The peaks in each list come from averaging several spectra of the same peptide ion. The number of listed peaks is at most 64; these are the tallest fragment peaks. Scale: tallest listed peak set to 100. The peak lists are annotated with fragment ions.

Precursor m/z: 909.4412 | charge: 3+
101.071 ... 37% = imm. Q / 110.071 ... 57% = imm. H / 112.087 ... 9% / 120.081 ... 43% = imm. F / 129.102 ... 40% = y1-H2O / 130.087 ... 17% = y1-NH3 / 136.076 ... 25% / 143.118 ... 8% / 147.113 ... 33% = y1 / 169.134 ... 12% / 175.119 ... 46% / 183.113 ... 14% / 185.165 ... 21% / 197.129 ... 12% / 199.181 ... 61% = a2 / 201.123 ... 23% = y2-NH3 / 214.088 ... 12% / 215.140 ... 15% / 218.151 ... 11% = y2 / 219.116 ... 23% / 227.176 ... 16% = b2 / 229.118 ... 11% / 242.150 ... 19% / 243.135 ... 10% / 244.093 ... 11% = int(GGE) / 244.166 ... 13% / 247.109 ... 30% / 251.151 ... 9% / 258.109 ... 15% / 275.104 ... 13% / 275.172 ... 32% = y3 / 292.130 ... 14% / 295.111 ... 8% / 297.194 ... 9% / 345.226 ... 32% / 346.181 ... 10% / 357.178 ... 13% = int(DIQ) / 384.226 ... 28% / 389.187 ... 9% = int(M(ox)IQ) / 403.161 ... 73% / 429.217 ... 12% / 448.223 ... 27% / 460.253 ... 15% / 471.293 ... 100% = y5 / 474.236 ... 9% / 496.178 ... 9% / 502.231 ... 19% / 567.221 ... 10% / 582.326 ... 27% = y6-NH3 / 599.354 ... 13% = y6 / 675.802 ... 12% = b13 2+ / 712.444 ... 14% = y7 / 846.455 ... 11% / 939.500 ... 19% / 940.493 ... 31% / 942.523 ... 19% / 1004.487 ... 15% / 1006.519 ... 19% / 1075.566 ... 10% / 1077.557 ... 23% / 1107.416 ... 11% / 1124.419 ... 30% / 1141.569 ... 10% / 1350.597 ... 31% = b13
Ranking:
#1 IIN(deam)GGEHADNNVDIQEFM(ox)IQPVGAK [55%]
#2 IINGGEHADNN(deam)VDIQEFM(ox)IQPVGAK [20%]
#3 IINGGEHADN(deam)NVDIQEFM(ox)IQPVGAK [15%]
The site of the modification is ambiguous.
Species: Escherichia coli

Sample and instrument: The sample was obtained from Escherichia coli. Dissociation method: HCD.